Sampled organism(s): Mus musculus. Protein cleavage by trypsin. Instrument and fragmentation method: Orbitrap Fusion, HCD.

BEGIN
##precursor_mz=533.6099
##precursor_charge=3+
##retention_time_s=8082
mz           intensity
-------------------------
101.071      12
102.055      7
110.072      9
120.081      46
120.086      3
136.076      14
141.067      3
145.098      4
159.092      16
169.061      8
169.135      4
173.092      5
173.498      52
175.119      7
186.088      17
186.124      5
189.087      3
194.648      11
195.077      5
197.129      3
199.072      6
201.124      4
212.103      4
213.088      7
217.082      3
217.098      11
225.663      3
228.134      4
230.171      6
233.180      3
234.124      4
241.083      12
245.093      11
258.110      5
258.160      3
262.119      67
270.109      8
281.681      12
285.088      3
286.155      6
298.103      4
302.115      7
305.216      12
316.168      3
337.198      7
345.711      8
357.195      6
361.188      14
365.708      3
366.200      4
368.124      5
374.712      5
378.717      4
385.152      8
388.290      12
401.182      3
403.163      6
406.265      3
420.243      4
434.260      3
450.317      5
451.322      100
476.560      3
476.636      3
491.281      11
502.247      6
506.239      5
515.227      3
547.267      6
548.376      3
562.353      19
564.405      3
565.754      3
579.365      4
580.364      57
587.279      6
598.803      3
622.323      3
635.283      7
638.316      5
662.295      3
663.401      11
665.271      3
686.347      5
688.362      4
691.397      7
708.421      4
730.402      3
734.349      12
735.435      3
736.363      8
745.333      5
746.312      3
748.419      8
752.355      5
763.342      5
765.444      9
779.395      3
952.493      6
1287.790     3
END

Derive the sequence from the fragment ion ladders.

At charge 3+, a precursor m/z of 533.6099 gives a neutral mass of 1597.808 Da.

The y series goes from the C-terminus, and its starting value is water plus a proton (19.018):
y1 451.322: +432.304 = K(+304.21)
y2 580.364: +129.042 = E
y3 708.421: +128.057 = Q
y4 765.444: +57.023 = G
Mass difference, last y ion to MH+: 833.37 = an unassigned stretch

b ladder as read from the N-terminus, with a proton (1.007) as the base:
b2 262.119: +261.112 = possibly F + N
b3 361.188: +99.069 = V
b4 547.267: +186.079 = W
b5 662.295: +115.028 = D
b6 763.342: +101.047 = T

The complement of y 765.444 lies 71.04 from b 763.342: A

From these steps alone: [261.112 Da]VWDTAGQEK[TMTpro].

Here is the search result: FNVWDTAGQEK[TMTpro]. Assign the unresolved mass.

FN accounts for the 261.112 gap (calc. 261.111).
Its calculated mass is 1597.806 Da, and the precursor gives 1597.808.

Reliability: 0.99
Peaks accounted for:
m/z 451.32: y1
m/z 580.36: y2
m/z 708.42: y3
m/z 765.44: y4
m/z 262.12: b2
m/z 361.19: b3
m/z 547.27: b4
m/z 662.30: b5
m/z 763.34: b6
m/z 562.35: y2-H2O
m/z 281.68: y2-H2O 2+
m/z 691.40: y3-NH3
m/z 345.71: y3-H2O 2+
m/z 748.42: y4-NH3
m/z 374.71: y4-NH3 2+
m/z 245.09: b2-NH3
m/z 745.33: b6-H2O
m/z 746.31: b6-NH3
m/z 234.12: a2
m/z 145.10: internal-TA-CO
m/z 173.09: internal-TA
m/z 186.09: internal-GQ
m/z 189.09: internal-DT-CO
m/z 199.07: internal-DT-H2O
m/z 217.08: internal-DT
m/z 258.11: internal-QE
m/z 258.16: internal-VW-CO
m/z 286.16: internal-VW
m/z 302.12: internal-WD
m/z 385.15: internal-WDT-H2O
m/z 401.18: internal-VWD
m/z 403.16: internal-WDT
m/z 515.23: internal-NVWD
m/z 101.07: immonium Q
m/z 102.06: immonium E
m/z 120.08: immonium F
m/z 159.09: immonium W
m/z 305.22: whole tag